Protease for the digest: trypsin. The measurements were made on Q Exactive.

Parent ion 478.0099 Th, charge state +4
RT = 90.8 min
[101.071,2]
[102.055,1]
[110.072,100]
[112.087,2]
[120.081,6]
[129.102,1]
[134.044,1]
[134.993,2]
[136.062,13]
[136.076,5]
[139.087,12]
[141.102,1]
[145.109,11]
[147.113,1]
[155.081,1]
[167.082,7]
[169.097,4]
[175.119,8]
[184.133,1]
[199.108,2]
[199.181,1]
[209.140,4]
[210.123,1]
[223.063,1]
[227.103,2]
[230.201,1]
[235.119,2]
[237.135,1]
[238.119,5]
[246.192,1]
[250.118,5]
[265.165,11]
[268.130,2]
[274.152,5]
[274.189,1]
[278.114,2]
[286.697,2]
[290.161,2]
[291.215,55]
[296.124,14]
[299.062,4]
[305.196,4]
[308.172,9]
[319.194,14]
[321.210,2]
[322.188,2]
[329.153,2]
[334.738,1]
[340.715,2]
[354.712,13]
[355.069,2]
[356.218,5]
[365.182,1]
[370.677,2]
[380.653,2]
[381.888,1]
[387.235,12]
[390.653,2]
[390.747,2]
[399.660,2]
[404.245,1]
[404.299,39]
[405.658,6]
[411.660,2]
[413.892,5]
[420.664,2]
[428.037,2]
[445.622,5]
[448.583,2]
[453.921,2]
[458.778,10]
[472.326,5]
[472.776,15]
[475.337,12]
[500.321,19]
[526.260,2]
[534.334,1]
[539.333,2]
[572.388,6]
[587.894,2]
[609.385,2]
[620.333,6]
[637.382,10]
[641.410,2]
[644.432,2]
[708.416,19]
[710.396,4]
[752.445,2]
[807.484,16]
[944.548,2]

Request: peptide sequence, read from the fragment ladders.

The precursor has m/z 478.0099 and charge 4+, which gives a neutral mass of 1908.010 Da.

y series, reading in from the C-terminus, initial value water plus a proton (19.018):
y1 291.215: +272.197 = K(+144.10)
y2 404.299: +113.084 = L/I
y3 475.337: +71.038 = A
y4 572.388: +97.051 = P
Beyond the last y ion, up to the whole peptide (MH+): 1336.63 = residues not identified by this step

Series: b; read from: N-terminus; start: a proton (1.007):
b1 274.152: +273.145 = E with the terminal +144.10
b2 387.235: +113.083 = L/I
b3 500.321: +113.086 = L/I
b4 637.382: +137.061 = H
b5 708.416: +71.034 = A
b6 807.484: +99.068 = V
b7 944.548: +137.064 = H

From b 944.548, y 572.388 and the neutral mass: 393.09 = residues not identified by this step

Combined: (itraq4)-ELLHAVH<gap 393.09>PALK(itraq4). These steps give only the mass of each gap. I and L are not distinguished.

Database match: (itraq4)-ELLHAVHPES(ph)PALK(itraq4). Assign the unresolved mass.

- PES(ph): calculated 393.094, observed 393.09
Peptide mass: 1908.011 Da (calculated).

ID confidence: confident
Fragment assignments: 291.215 (y1), 404.299 (y2), 475.337 (y3), 572.388 (y4), 286.697 (y4^2+), 274.152 (b1), 387.235 (b2), 500.321 (b3), 637.382 (b4), 319.194 (b4^2+), 708.416 (b5), 354.712 (b5^2+), 807.484 (b6), 404.245 (b6^2+), 944.548 (b7), 472.776 (b7^2+), 274.189 (y1-NH3), 641.410 (y5-H3PO4), 321.210 (y5-H3PO4^2+), 620.333 (b10-H3PO4^2+), 472.326 (a3), 609.385 (a4), 141.102 (int. PA-CO), 169.097 (int. PA), 199.108 (int. PE-CO), 209.140 (int. VH-CO), 227.103 (int. PE), 235.119 (int. HP), 237.135 (int. VH), 308.172 (int. HAV), 322.188 (int. LHA), 102.055 (imm(E)), 110.072 (imm(H)), 145.109 (whole tag)